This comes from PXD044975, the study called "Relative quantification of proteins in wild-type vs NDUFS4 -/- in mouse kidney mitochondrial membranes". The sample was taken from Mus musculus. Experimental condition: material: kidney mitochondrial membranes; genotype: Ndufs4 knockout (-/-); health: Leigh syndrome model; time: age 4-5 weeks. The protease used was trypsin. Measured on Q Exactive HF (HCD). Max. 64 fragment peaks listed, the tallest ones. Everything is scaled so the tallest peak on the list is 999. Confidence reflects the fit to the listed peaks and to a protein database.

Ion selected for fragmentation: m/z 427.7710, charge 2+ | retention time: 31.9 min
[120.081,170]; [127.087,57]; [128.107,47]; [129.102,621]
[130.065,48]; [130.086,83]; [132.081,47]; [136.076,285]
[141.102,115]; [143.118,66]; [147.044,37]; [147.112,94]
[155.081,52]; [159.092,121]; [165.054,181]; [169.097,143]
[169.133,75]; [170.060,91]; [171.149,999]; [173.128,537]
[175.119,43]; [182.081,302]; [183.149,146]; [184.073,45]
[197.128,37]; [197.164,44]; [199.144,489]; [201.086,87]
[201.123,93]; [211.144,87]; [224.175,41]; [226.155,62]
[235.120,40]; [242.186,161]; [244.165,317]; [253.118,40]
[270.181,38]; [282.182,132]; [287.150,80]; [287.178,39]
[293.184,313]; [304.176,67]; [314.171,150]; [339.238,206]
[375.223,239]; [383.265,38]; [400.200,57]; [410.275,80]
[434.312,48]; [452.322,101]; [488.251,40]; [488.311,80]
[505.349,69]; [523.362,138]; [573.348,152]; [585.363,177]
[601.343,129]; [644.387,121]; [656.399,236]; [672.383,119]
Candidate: VVAPLKLD - 90%
Theoretical neutral mass: 853.5273 Da
Precursor error: +0.2 ppm
Explained intensity: 37%
Bonds covered: 4 of 7
Organism: Mus musculus
Order taken from the database: K6-D8
Assignments: a2 171.15 | b2 199.14 | a3 242.19 | b3 270.18 | internal-APL 282.18 | y5++ 293.18 | internal-PLK 339.24 | y3 375.22 | internal-APLK 410.28 | internal-PLKL 452.32 | y4 488.31 | y5 585.36 | y6 656.40